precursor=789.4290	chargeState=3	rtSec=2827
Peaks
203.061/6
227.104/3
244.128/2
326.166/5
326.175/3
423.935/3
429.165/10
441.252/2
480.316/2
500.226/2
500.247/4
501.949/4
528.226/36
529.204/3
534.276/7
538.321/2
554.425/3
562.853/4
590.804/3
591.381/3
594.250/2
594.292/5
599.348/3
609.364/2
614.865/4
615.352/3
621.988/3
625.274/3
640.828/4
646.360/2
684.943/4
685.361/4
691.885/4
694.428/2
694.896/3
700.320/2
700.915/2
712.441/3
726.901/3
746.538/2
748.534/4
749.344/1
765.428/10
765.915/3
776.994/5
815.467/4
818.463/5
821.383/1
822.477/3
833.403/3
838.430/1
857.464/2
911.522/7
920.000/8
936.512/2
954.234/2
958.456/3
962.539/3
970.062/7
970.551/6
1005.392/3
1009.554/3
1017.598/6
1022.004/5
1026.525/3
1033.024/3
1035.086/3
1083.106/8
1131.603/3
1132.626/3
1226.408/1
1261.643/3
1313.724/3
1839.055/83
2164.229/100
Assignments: internal-PE = 227.10, internal-PEV = 326.18, b4 = 429.17, b5 = 528.23, y5 = 599.35, internal-PLVVAE = 609.36, b6 = 625.27, y6 = 712.44, y14^2 = 765.43, y17-NH3^2 = 911.52, b9 = 936.51, y9 = 1017.60, y21-NH3^2 = 1131.60, y17 = 1839.06, y20 = 2164.23
Putative peptide: SDPEVPLVVAEVNPHALQNIPK, 90%
Calculated monoisotopic mass: 2365.2642 Da | Error: +0.4 ppm | Backbone bonds with an ion: 9 of 21 | Protein's organism: Caulobacter vibrioides | Measured neutral mass: 2365.265 Da | Stretches of unproven order: S1-D2, P3-E4, L7-V8, A10-N13, P14-A16, Q18-K22

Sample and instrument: The sample is from Caulobacter vibrioides NA1000. Protein cleavage by trypsin. Instrument for these spectra: timsTOF Pro.